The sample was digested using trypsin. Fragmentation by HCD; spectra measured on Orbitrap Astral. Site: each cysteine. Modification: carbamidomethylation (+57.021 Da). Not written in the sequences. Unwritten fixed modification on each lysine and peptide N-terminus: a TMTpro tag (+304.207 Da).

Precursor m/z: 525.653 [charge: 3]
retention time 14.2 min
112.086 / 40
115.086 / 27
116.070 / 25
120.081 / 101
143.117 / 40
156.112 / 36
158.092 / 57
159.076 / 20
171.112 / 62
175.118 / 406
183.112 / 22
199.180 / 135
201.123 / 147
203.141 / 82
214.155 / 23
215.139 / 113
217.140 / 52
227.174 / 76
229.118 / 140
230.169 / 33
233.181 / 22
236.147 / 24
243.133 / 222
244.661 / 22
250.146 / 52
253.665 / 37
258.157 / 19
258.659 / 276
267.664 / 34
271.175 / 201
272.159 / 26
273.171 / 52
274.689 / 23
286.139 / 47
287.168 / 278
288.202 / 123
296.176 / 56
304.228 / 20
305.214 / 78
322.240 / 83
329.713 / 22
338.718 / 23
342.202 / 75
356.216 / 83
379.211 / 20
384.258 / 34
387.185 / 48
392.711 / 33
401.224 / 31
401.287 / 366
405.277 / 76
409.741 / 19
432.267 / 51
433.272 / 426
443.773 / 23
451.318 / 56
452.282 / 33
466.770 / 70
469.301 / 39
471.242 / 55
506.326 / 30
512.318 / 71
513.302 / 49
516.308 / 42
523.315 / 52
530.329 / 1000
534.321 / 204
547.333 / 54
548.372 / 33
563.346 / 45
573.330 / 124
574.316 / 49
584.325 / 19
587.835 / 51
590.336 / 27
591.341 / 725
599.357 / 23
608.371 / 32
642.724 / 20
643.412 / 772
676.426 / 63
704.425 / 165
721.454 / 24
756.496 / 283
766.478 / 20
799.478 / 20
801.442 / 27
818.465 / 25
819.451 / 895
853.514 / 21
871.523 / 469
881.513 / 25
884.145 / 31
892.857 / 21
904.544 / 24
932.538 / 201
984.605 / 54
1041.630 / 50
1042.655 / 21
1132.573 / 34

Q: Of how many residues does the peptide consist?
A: Number of residues: 11.

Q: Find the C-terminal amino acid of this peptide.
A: Arginine (R)

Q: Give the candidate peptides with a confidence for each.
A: QTGLDLLEILR, probability 99%

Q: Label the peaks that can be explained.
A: 112.086 imm(R-NH3); 143.117 internal GL-CO; 158.092 y1-NH3; 159.076 internal TG; 171.112 internal GL; 175.118 y1; 199.180 internal LL-CO; 201.123 internal LD-CO; 215.139 internal LE-CO; 227.174 internal LL; 229.118 internal LD; 243.133 internal LE; 271.175 y2-NH3; 272.159 internal TGL; 286.139 internal GLD; 288.202 y2; 305.214 tag ion; 342.202 internal LDL; 356.216 internal LLE; 384.258 y3-NH3; 387.185 internal TGLD; 401.287 y3; 405.277 a1; 433.272 b1; 469.301 internal LLEI; 471.242 internal DLLE; 506.326 a2; 512.318 y4-H2O; 513.302 y4-NH3; 516.308 b2-H2O; 530.329 y4; 534.321 b2; 563.346 a3; 573.330 b3-H2O; 574.316 b3-NH3; 591.341 b3; 643.412 y5; 676.426 a4; 704.425 b4; 756.496 y6; 801.442 b5-H2O; 819.451 b5; 853.514 y7-H2O; 871.523 y7; 904.544 a6; 932.538 b6; 984.605 y8; 1041.630 y9